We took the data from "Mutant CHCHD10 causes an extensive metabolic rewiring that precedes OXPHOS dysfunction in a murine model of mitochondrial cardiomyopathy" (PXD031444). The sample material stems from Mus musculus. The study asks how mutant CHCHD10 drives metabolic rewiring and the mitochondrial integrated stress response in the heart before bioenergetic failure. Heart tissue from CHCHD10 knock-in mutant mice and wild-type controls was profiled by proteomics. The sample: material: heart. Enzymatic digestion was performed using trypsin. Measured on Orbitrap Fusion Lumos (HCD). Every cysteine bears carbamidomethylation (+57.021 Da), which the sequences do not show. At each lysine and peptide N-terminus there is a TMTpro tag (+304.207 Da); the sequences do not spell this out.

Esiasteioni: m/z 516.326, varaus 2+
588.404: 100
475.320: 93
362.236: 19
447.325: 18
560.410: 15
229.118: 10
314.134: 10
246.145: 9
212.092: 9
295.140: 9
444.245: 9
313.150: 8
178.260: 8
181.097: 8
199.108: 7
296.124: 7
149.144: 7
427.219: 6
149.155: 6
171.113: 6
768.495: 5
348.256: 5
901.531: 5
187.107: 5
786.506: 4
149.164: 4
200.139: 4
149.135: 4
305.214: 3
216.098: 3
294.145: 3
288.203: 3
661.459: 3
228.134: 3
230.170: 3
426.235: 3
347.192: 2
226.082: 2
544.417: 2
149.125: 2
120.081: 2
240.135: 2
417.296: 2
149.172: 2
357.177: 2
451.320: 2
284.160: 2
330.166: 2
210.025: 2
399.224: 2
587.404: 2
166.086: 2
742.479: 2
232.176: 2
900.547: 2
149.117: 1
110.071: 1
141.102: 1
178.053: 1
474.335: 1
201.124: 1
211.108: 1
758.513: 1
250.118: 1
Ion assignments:
- 246.15: y2
- 347.19: y3
- 444.25: y4
- 362.24: b1
- 475.32: b2
- 588.40: b3
- 786.51: b5
- 900.55: b6
- 228.13: y2-H2O
- 229.12: y2-NH3
- 330.17: y3-NH3
- 426.24: y4-H2O
- 427.22: y4-NH3
- 768.50: b5-H2O
- 447.33: a2
- 560.41: a3
- 758.51: a5
- 171.11: PT-CO internal
- 181.10: PT-H2O internal
- 199.11: PT internal
- 216.10: TN internal
- 295.14: PTN-H2O internal
- 313.15: PTN internal
- 305.21: whole tag
Ranked matches:
- GIIPTNL - very likely
- GILPTNL - long shot
The sequence fits with Ile and with Leu.
Modifications: only the fixed ones
Chemical formula: C41[13C]7H83N9[15N]2O13
Matched intensity: 73%
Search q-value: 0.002
Precursor neutral mass: 1030.637 Da
Specificity: one end was not made by the enzyme